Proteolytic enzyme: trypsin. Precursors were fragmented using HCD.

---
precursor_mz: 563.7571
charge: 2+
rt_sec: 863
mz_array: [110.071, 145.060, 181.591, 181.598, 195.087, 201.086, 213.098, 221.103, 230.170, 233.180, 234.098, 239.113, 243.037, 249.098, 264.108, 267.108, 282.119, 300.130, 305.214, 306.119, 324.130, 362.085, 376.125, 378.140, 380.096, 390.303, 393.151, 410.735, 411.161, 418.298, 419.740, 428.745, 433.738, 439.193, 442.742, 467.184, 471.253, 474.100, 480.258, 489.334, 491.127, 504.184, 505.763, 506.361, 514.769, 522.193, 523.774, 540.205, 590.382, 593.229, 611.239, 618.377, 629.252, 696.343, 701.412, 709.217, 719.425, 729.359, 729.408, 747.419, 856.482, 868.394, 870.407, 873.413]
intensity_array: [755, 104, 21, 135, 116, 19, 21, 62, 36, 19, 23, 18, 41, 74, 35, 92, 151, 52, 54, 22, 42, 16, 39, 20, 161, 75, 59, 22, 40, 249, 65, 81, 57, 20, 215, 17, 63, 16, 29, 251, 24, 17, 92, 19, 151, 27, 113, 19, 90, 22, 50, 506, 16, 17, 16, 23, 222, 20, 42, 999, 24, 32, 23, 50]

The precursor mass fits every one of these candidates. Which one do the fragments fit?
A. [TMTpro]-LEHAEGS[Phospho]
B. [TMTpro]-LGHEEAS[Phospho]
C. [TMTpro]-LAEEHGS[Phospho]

C, which is [TMTpro]-LAEEHGS[Phospho].

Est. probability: 99%
Fragment annotation: 110.071: immonium H, 145.060: y2-H3PO4, 195.087: HG internal, 201.086: AE internal, 239.113: EH-CO internal, 243.037: y2, 249.098: EH-H2O internal, 267.108: EH internal, 282.119: y3-H3PO4, 305.214: tag ion, 306.119: EHG-H2O internal, 324.130: EHG internal, 362.085: y3-H2O, 380.096: y3, 390.303: a1, 411.161: y4-H3PO4, 418.298: b1, 433.738: b5-H2O^2, 442.742: b5^2, 467.184: AEEH internal, 471.253: b6^2, 489.334: b2, 491.127: y4-H2O, 514.769: parent-H3PO4^2, 540.205: y5-H3PO4, 590.382: a3, 611.239: y6-H3PO4, 618.377: b3, 709.217: y6, 719.425: a4, 729.408: b4-H2O, 747.419: b4